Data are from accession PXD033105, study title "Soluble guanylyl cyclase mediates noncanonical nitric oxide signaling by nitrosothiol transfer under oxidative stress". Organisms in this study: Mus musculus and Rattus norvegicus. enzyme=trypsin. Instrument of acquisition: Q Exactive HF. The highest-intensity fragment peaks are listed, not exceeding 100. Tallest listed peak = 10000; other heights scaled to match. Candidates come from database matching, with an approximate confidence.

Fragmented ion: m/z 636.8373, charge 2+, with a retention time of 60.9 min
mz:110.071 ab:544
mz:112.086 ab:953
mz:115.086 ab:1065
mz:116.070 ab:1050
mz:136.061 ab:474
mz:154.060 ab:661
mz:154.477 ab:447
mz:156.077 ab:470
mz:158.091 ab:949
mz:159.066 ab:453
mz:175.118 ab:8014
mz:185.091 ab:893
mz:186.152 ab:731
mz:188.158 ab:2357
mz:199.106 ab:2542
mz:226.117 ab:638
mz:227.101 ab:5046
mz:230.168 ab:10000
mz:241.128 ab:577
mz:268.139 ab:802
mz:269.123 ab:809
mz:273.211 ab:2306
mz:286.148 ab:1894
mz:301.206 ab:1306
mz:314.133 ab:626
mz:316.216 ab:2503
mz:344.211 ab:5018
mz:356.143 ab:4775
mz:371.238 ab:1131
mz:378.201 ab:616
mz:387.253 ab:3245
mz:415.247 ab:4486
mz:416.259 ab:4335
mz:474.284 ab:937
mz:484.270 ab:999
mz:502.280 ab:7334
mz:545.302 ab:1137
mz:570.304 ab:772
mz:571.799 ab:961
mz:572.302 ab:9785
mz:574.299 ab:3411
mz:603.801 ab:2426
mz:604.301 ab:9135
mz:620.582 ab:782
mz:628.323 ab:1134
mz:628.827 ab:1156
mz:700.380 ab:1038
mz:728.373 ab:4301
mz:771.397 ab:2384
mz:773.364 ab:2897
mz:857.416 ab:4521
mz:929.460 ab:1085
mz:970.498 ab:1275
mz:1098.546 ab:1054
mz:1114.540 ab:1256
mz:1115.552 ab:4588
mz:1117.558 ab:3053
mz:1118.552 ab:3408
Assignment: [TMT6plex]-NASPEEIQR
Certainty: 0.99
Modifications: a TMT 6/10/11-plex tag on the N-terminus
Monoisotopic mass: 1271.6673 Da
Precursor mass error: -5.7 ppm
Explained intensity: 53%
Measured neutral mass: 1271.660 Da
Order not fixed by the main ion series: P4-E5
Peak annotations:
112.09 immonium R-NH3
158.09 y1-NH3
175.12 y1
230.17 whole tag
286.15 y2-NH3
314.13 internal-SPE
316.22 a1
344.21 b1
356.14 internal-PEE
387.25 a2
415.25 b2
416.26 y3
474.28 a3
484.27 b3-H2O
502.28 b3
545.30 y4
628.32 precursor-NH3++
628.83 precursor-NH3++ isotope
700.38 a5
728.37 b5
771.40 y6
857.42 b6
929.46 y8
970.50 b7
1098.55 b8